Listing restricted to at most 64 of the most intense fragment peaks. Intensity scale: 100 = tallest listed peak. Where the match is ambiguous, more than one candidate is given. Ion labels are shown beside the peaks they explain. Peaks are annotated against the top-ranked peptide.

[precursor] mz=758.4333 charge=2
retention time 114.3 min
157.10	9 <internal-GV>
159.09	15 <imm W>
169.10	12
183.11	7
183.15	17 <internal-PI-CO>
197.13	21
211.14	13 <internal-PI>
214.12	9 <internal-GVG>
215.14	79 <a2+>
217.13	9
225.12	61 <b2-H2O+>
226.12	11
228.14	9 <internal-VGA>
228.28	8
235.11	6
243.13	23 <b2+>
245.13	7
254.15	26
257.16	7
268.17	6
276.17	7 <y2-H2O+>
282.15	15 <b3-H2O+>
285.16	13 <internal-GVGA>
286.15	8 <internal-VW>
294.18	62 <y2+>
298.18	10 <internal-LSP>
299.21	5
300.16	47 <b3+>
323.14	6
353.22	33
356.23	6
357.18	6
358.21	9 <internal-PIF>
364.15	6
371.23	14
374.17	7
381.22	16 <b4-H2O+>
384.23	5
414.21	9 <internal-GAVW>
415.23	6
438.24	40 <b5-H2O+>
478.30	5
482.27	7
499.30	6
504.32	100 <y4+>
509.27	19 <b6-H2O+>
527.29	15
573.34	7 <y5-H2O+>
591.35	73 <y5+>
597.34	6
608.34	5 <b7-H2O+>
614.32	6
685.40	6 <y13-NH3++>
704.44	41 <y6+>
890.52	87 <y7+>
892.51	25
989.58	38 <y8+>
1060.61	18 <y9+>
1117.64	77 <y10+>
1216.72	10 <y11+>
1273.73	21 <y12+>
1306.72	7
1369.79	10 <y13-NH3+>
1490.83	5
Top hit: ELGVGAVWLSPIFK 99%
PTMs: none; Molecular formula: C74H114N16O18; Calculated mass: 1514.8497 Da; Error: +1.5 ppm; Share of listed intensity explained: 77%; Source protein: alpha-glucosidase (BmMal1, H9J0L9); Position in protein: 64-77

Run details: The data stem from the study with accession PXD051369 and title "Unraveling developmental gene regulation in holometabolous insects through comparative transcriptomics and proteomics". The sample was obtained from Bombyx mori. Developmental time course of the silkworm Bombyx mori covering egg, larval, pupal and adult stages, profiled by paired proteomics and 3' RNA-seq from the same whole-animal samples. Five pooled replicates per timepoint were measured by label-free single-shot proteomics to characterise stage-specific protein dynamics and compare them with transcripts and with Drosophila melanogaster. Experimental condition: material: whole animal; time: pupa, day 3 post-pupation; stage: pupa. Digestion was done with trypsin. The peptide ions were fragmented by HCD; the mass spectrometer was Orbitrap Exploris 480.